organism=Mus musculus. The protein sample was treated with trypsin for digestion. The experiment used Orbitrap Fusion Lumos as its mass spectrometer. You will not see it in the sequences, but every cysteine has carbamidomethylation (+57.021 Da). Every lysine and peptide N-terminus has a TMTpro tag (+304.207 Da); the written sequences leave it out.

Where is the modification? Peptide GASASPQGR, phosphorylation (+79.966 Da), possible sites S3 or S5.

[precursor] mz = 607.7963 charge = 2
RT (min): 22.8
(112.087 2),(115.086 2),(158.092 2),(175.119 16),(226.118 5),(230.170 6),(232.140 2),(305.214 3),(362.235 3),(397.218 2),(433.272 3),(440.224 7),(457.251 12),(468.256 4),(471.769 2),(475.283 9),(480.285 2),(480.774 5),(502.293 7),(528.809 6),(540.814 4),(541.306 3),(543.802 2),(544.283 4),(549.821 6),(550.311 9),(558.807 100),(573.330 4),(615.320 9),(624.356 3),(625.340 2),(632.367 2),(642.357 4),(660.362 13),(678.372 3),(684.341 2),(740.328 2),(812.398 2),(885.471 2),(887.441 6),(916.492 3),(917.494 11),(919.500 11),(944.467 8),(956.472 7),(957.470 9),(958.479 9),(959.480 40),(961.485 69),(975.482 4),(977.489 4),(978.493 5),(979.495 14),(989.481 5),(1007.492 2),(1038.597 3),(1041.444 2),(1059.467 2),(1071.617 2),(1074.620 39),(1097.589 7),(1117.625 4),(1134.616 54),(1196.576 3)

The modification is assigned to S3: GAS(ph)ASPQGR. y5 at 544.283 and y6 at 615.320: consistent with S3, not with S5.

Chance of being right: 0.99
Annotated peaks: Imm-R-17 at 112.087, y1-17 at 158.092, y1 at 175.119, y2 at 232.140, whole tag at 305.214, b1 at 362.235, b2 at 433.272, y4-17 at 440.224, y4 at 457.251, b3-98 at 502.293, y5 at 544.283, precursor-98^2 at 558.807, b4-98 at 573.330, y6 at 615.320, b5-98 at 660.362, y7-98 at 684.341, b5-18 at 740.328, b7-98 at 885.471